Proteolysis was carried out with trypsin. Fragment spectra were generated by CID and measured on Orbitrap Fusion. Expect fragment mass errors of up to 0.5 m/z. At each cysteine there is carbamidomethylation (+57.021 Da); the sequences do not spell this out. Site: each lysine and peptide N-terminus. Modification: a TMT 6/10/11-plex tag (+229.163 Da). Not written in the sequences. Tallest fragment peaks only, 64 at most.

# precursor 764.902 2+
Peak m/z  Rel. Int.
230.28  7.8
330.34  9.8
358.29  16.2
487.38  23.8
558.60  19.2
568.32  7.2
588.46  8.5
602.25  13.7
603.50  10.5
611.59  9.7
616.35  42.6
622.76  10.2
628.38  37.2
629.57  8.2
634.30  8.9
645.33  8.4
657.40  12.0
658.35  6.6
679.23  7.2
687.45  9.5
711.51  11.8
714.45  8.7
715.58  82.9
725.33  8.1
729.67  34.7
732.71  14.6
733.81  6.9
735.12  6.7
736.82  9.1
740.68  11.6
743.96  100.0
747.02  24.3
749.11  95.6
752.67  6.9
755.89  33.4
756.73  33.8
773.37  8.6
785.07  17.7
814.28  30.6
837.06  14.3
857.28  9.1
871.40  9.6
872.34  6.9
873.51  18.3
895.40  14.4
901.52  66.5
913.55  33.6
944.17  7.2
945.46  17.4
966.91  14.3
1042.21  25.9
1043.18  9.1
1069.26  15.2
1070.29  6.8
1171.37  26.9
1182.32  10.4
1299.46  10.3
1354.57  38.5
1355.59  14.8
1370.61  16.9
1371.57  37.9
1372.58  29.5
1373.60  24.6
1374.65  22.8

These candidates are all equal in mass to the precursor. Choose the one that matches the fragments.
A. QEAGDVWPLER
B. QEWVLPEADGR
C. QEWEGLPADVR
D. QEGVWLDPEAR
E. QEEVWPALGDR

E fits best.

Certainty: 99%
Peak labels:
m/z 330.34: a1
m/z 358.29: b1
m/z 487.38: b2
m/z 588.46: a3
m/z 616.35: b3
m/z 628.38: y6
m/z 629.57: y6 isotope
m/z 687.45: a4
m/z 715.58: b4
m/z 755.89: prec-H2O^2+
m/z 756.73: prec-NH3^2+
m/z 814.28: y7
m/z 873.51: a5
m/z 901.52: b5
m/z 913.55: y8
m/z 1171.37: y10
m/z 1354.57: b10
m/z 1355.59: b10 isotope